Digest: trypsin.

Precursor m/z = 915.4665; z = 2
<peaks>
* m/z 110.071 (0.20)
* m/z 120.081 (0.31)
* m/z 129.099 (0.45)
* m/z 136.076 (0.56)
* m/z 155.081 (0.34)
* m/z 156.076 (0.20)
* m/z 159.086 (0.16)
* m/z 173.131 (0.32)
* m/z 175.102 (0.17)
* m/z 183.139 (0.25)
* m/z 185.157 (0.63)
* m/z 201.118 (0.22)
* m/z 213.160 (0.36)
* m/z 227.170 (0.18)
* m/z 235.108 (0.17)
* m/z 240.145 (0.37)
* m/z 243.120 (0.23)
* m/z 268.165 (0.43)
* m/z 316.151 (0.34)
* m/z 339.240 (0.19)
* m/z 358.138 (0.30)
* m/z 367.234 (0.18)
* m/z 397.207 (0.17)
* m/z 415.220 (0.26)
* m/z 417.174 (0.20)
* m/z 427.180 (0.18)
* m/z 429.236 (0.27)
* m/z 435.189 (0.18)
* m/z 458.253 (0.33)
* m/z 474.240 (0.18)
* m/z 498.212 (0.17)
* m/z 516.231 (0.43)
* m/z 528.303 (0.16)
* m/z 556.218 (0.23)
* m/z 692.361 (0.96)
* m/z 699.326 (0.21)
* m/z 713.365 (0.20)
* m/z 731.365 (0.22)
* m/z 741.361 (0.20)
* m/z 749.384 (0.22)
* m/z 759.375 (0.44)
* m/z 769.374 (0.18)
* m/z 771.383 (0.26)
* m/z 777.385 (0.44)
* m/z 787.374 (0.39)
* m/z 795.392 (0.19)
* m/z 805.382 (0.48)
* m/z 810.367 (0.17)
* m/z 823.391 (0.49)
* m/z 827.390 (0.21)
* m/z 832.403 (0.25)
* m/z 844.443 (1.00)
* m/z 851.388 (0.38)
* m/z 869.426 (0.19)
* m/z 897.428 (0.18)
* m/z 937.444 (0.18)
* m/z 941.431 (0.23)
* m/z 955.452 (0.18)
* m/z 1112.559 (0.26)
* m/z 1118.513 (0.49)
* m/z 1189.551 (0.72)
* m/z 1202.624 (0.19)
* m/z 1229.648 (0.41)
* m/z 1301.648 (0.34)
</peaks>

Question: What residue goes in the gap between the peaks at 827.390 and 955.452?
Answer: The spacing of 128.062 matches glutamine (Q), whose residue mass is 128.059.

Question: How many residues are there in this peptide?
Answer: Number of residues: 16.

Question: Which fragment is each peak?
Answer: y1 = 156.08; y3 = 358.14; y6 = 699.33; y7 = 827.39; y8 = 955.45; y9 = 1118.51; y10 = 1189.55; b2 = 213.16; b4 = 415.22; b5 = 528.30; y7-NH3 = 810.37; y8-H2O = 937.44; b4-H2O = 397.21; internal SDL = 316.15; internal SDLL = 429.24; imm. H = 110.07; imm. Y = 136.08

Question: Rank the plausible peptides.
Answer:
1. LVSDLLAYQQDLIDSH (0.99)

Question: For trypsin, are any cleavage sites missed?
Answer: It has none.

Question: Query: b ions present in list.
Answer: b2, b4 and b5.

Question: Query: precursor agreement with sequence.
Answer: The computed m/z is 915.4676; the error is therefore -1.2 ppm.